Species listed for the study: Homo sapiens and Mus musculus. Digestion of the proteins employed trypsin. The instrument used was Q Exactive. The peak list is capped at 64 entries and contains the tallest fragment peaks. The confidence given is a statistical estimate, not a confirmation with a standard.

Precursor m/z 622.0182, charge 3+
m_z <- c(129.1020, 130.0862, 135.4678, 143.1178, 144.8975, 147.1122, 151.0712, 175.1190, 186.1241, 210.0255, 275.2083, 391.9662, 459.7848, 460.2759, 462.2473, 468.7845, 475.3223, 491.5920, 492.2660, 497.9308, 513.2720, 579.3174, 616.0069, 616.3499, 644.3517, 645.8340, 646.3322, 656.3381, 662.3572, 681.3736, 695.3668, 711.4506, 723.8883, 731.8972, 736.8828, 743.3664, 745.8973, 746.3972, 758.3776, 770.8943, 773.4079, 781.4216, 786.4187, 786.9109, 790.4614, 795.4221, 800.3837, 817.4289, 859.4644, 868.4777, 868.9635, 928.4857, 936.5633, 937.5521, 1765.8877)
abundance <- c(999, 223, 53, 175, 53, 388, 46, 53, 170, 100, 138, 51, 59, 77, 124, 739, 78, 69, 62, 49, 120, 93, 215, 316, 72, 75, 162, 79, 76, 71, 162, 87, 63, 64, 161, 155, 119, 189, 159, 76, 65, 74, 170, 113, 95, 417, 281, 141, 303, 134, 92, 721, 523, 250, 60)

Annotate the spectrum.
y1-H2O: 129.1020
y9^2: 468.7845
b9: 928.4857
y9: 936.5633
b16^2: 795.4221
y1: 147.1122
precursor-NH3^3: 616.3499
b17^2: 859.4644
b8: 800.3837
y1-NH3: 130.0862
precursor-H2O^3: 616.0069
b15^2 13C: 746.3972
a2: 143.1178
b16-H2O^2: 786.4187
GK internal: 186.1241
b14^2: 695.3668
b15-H2O^2: 736.8828
b7: 743.3664
y2: 275.2083
PGAHV internal: 462.2473
b10^2: 513.2720
b15^2: 745.8973
b16-NH3^2: 786.9109
y6: 711.4506
b6: 656.3381
y4: 475.3223
y9-NH3^2: 460.2759
b13^2: 645.8340
y9-H2O^2: 459.7848

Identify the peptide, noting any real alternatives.
AVAREESGKPGAHVTVKK
Confidence: confident, 99%

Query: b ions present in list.
b6, b7, b8, b9, b10, b13, b14, b15, b16 and b17.

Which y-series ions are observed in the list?
y1, y2, y4, y6 and y9.